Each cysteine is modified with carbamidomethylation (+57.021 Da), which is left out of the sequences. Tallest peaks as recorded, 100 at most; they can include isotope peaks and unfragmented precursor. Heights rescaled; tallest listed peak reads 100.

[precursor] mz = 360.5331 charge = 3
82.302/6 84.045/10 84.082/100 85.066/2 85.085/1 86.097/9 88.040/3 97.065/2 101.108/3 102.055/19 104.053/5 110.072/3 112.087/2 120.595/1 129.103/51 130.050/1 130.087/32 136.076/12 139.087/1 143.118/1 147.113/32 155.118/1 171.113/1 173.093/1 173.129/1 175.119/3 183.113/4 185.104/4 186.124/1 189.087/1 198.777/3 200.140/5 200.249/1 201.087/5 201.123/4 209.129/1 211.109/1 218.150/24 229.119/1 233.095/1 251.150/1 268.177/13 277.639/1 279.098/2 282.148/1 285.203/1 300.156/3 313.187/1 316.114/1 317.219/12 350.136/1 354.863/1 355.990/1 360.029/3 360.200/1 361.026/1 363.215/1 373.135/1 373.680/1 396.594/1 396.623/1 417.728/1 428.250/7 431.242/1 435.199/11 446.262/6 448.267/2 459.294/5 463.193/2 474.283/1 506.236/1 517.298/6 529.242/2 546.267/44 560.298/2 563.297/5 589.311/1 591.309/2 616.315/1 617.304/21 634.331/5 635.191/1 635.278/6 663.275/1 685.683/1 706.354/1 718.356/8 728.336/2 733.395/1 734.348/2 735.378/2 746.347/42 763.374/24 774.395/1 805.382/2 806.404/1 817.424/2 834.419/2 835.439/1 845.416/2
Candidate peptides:
* KRYDAEVAK: near certain
Modified residues: none
Calculated mass: 1078.5771 Da
Share of listed intensity explained: 82%
Marked peaks: immonium E-H2O = 84.045 | immonium K-NH3 = 84.082 | immonium K-NH3 isotope = 85.085 | immonium D = 88.040 | a1 = 101.108 | immonium E = 102.055 | immonium R-NH3 = 112.087 | y1-H2O = 129.103 | y1-NH3 = 130.087 | immonium Y = 136.076 | int(VA-CO) = 143.118 | y1 = 147.113 | int(VA) = 171.113 | int(AE-CO) = 173.093 | y2-H2O = 200.140 | int(AE) = 201.087 | y2-NH3 = 201.123 | int(EV-H2O) = 211.109 | y2 = 218.150 | int(EV) = 229.119 | b2-NH3 = 268.177 | int(YD) = 279.098 | b4 2+ = 282.148 | b2 = 285.203 | int(AEV) = 300.156 | int(DAE) = 316.114 | y3 = 317.219 | int(YDA) = 350.136 | b6-NH3 2+ = 373.680 | y4-H2O = 428.250 | b3-NH3 = 431.242 | int(RYD) = 435.199 | y4 = 446.262 | b3 = 448.267 | int(RYDA) = 506.236 | y5 = 517.298 | b4-NH3 = 546.267 | b4 = 563.297 | b5-H2O = 616.315 | b5-NH3 = 617.304 | b5 = 634.331 | a6 = 735.378 | b6-NH3 = 746.347 | b6 = 763.374 | b7-NH3 = 845.416

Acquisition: Sample from Schistosoma mansoni. Sample details: material: esophageal fragment; time: adult, 45 days after mouse infection. The protease here was trypsin.